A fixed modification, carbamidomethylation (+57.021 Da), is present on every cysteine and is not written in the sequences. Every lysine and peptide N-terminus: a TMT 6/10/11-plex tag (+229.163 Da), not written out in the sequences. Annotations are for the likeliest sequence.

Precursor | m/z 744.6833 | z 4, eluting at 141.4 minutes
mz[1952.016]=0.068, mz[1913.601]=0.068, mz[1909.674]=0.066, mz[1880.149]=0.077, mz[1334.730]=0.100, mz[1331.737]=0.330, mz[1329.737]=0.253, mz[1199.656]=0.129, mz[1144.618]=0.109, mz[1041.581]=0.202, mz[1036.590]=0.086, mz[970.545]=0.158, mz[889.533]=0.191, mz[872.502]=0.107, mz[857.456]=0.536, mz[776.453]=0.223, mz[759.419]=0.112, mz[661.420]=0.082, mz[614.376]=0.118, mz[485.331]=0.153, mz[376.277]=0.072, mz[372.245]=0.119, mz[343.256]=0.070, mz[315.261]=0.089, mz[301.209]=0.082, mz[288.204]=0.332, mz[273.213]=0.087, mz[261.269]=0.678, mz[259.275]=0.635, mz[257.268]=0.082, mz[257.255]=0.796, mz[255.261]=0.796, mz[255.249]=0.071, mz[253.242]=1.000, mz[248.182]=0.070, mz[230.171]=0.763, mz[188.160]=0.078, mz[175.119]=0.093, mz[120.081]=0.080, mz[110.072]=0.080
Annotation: Imm-F at 120.081; cleaved tag at 230.171; a1+ at 273.213; b1+ at 301.209; b2+ at 372.245; y1+ at 376.277; b3+ at 485.331; b4+ at 614.376; y3+ at 661.420; y4-NH3+ at 759.419; y4+ at 776.453; b6+ at 857.456; y5-NH3+ at 872.502; y5+ at 889.533; b7+ at 970.545; y6+ at 1036.590; b8+ at 1041.581; y19-NH3++ at 1329.737
Rank 1: AALEQDLAIKNNSIFIDREK (99%)
Modifications: only the fixed ones
Chemical formula: C124[13C]12H226N31[15N]3O39
Monoisotopic mass: 2974.7060 Da
Bond coverage: 12 of 19
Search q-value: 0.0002
Precursor neutral mass: 2974.704 Da

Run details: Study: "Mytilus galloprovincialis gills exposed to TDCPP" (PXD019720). The sample was obtained from Mytilus galloprovincialis. Recorded for this sample: run type: fraction series; material: gills; mixed conditions: control, solvent control (acetone) and TDCPP 10 µg/L at 7 and 28 days; extract: high pH reversed-phase peptide fraction; fraction: fraction 6. Protein digestion was performed with trypsin. Recorded on LTQ Orbitrap Elite.